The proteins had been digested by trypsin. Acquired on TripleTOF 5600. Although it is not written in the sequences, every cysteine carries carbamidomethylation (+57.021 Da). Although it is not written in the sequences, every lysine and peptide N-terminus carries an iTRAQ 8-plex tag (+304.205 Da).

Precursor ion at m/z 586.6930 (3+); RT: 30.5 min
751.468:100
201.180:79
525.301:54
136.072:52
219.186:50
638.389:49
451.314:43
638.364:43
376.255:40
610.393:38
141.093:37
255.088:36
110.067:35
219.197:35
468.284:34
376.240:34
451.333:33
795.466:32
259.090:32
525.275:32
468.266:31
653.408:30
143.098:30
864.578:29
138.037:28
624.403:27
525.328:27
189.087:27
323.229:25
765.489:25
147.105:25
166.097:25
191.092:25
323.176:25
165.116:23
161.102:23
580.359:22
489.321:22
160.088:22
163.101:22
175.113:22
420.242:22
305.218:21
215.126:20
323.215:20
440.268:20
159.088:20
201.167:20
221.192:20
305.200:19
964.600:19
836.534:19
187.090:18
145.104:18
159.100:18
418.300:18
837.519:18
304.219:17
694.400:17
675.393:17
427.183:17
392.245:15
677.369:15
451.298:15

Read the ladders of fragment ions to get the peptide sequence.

Neutral mass 1757.057 Da (precursor m/z 586.6930, 3+).

The y series is read from the C-terminus and starts from water plus a proton (19.018):
y1 451.314: +432.296 = K(+304.21)
y2 580.359: +129.045 = E
y3 694.400: +114.041 = N
y4 795.466: +101.066 = T
Remainder from the last y ion to MH+: 962.60 = a gap (residues unknown)

b series, N-terminal end first, starting from the mass of a proton (1.007):
b1 468.284: +467.277 = Y with the terminal +304.21
b2 525.301: +57.017 = G
b3 638.389: +113.088 = L/I
b4 751.468: +113.079 = L/I

The complement of y 795.466 lies 212.14 from b 751.468: a gap that may be L/I + V (this step gives no order)

These steps get as far as YGLL{212.14}TNEK, leaving the gaps open. Any L could be I.

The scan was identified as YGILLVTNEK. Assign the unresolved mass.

- LV: calculated 212.152, observed 212.14
The peptide's calculated mass is 1757.055 Da.

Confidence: secure, 99%
Peak identities:
m/z 451.31: y1
m/z 580.36: y2
m/z 694.40: y3
m/z 795.47: y4
m/z 468.28: b1
m/z 525.30: b2
m/z 638.39: b3
m/z 751.47: b4
m/z 677.37: y3-17
m/z 610.39: a3